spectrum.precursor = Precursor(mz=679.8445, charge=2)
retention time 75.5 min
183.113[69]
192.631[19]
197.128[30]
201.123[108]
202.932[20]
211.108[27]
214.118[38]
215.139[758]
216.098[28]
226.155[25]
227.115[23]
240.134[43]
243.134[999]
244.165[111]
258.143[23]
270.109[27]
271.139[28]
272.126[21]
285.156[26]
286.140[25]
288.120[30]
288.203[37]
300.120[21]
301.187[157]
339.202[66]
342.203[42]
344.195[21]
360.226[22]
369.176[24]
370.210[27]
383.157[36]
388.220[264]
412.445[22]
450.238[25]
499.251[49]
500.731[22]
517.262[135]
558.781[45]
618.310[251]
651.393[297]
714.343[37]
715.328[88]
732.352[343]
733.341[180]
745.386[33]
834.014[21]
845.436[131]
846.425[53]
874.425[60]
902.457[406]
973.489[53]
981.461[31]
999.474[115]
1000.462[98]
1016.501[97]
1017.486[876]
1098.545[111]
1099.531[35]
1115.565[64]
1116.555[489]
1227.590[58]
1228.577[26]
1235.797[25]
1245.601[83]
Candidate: IEVN(deam)GLNTESGPK - 0.99
Modifications: deamidation on N4 | Monoisotopic mass: 1357.6725 Da | Cleavages seen: 11 of 12 | Protein: Bacteriochlorophyll a protein (fmoA, Q46393) | Protein positions: 203-215 | Taxon: Chlorobaculum tepidum | Order not shown by the fragments: P12-K13
What each peak is: {"215.139": "a2+", "216.098": "int. NT", "226.155": "y2-H2O+", "243.134": "b2+", "244.165": "y2+", "272.126": "int. VN(deam)G", "285.156": "int. GLN", "286.140": "int. N(deam)GL", "301.187": "y3+", "342.203": "b3+", "370.210": "y4-H2O+", "388.220": "y4+", "499.251": "y5-H2O+", "500.731": "y10-NH3++", "517.262": "y5+", "558.781": "y11++", "618.310": "y6+", "714.343": "y7-H2O+", "715.328": "y7-NH3+", "732.352": "y7+", "845.436": "y8+", "902.457": "y9+", "999.474": "y10-H2O+", "1000.462": "y10-NH3+", "1017.486": "y10+", "1098.545": "y11-H2O+", "1099.531": "y11-NH3+", "1116.555": "y11+", "1227.590": "y12-H2O+", "1228.577": "y12-NH3+", "1245.601": "y12+"}

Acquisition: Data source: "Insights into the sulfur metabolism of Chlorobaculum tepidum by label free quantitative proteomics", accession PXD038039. Species of origin: Chlorobaculum tepidum TLS. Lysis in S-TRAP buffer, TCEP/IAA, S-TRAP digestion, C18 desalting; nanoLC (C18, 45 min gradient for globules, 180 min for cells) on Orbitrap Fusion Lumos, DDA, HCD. Sample details: material: whole cell lysate; time: 40 hours post incubation. The sample was digested using trypsin. Frag. method: HCD.